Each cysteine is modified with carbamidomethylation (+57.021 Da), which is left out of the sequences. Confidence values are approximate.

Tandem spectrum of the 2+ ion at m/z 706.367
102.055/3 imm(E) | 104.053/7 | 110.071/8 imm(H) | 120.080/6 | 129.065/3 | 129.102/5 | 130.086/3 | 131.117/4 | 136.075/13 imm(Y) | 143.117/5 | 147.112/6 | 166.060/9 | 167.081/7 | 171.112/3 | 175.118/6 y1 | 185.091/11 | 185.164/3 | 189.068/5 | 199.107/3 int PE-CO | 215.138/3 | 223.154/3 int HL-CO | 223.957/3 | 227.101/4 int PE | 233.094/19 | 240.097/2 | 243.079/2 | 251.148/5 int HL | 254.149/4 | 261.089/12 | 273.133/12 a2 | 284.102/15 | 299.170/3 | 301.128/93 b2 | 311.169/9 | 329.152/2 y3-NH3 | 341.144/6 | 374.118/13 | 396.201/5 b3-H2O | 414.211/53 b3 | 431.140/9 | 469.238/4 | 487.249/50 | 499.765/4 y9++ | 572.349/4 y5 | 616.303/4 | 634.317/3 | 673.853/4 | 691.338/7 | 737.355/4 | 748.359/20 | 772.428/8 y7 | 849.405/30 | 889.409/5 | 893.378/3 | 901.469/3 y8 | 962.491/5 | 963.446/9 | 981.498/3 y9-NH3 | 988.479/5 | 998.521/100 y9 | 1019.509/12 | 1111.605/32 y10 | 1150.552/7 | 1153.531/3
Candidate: YHLPEAELLNGR [99%]
PTMs: none
Chemical formula: C63H98N18O19
Explained intensity: 51%
Cleavages seen: 6 of 11
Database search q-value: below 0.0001
Residues whose order the peaks leave open: Y1-H2, A6-E7, L8-G11

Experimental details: Sample details: organism: Arabidopsis thaliana; strain: Col-0; material: purified chloroplasts from rosette leaves; time: about 9 weeks after sowing; medium: potting mix, short day (10 h light); extract: PreOmics iST lysis, S-trap tryptic digest. The digestion used trypsin. The peptide ions were fragmented by HCD; the mass spectrometer was Q Exactive HF.